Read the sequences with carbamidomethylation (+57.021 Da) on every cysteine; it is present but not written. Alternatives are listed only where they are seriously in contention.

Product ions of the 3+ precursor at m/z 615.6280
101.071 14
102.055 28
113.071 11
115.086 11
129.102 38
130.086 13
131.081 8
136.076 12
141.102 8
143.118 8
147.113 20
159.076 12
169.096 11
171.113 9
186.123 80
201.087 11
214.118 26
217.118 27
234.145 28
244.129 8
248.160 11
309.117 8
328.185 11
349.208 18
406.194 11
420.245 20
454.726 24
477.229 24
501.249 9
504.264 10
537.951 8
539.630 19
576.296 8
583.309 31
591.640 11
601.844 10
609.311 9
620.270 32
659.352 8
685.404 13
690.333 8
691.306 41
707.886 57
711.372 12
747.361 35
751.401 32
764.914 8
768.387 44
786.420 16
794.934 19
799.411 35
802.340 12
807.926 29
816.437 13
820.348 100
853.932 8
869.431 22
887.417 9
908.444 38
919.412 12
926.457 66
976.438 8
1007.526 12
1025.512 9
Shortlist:
1. KDSMSAAEVGTGQYATTK: confident
Modifications: none
Mass error: -0.0 ppm
Backbone bonds with an ion: 13 of 17
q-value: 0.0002
Neutral mass: 1843.862 Da
Cleavage: one end was not made by the enzyme
Fragment matches: b8 at 820.348 | y9 at 926.457 | y7 at 768.387 | b7 at 691.306 | y9-H2O at 908.444 | y1-H2O at 129.102 | b6 at 620.270 | y5 at 583.309 | imm(E) at 102.055 | y9-H2O^2 at 454.726 | y8 at 869.431 | y4 at 420.245 | y1 at 147.113 | y3 at 349.208 | imm(Q) at 101.071 | y1-NH3 at 130.086 | b9 at 919.412 | b8-H2O at 802.340 | imm(Y) at 136.076 | y6 at 711.372 | internal SA at 159.076 | y2 at 248.160 | internal AE at 201.087 | y10-H2O^2 at 504.264 | b2 at 244.129 | internal SA-CO at 131.081 | b10 at 976.438

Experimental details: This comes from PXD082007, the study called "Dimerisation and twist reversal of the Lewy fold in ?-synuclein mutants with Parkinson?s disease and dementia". Organism(s): Homo sapiens. The sample: material: brain; extract: sarkosyl-insoluble fraction; method: label-free LC-MS/MS, Q Exactive Plus. The protein sample was treated with trypsin for digestion. Ion dissociation was performed by HCD.